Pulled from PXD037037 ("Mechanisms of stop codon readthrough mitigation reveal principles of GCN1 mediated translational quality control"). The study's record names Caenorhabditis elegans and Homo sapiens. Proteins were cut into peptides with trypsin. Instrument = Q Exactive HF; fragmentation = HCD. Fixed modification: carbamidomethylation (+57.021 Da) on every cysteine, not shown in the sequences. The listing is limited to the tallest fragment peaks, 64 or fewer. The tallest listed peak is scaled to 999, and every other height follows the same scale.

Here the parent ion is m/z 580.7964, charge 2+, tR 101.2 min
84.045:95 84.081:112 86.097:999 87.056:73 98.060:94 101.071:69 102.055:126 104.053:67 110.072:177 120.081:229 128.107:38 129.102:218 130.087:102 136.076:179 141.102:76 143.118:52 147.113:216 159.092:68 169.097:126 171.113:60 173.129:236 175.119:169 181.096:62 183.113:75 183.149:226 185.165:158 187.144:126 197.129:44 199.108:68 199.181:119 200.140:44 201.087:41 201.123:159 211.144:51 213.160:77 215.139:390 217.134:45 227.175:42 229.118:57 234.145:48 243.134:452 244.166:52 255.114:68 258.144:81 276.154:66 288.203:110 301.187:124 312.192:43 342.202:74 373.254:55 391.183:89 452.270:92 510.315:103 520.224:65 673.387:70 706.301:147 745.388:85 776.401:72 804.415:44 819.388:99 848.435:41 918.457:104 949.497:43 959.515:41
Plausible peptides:
#1 LEVLWEDEK (very strong, 99%)
Modifications: none
Chemical formula: C53H81N11O18
Calculated monoisotopic mass: 1159.5761 Da
Precursor mass error: +1.8 ppm
Bonds covered: 7 of 8
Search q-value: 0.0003
From protein: Multidrug resistance-associated protein 5 (mrp-5, G5EE72)
Position in protein: 117-125
Precursor neutral mass: 1159.578 Da
Order taken from the database: L1-E2
Fragment assignments: y1 147.11, y2 276.15, y3 391.18, y4 520.22, y5 706.30, y6 819.39, y7 918.46, b2 243.13, b3 342.20, y1-H2O 129.10, y1-NH3 130.09, y2-H2O 258.14, a2 215.14, imm. E-H2O 84.05, imm. K-NH3 84.08, imm. L/I 86.10, imm. E 102.06, imm. W 159.09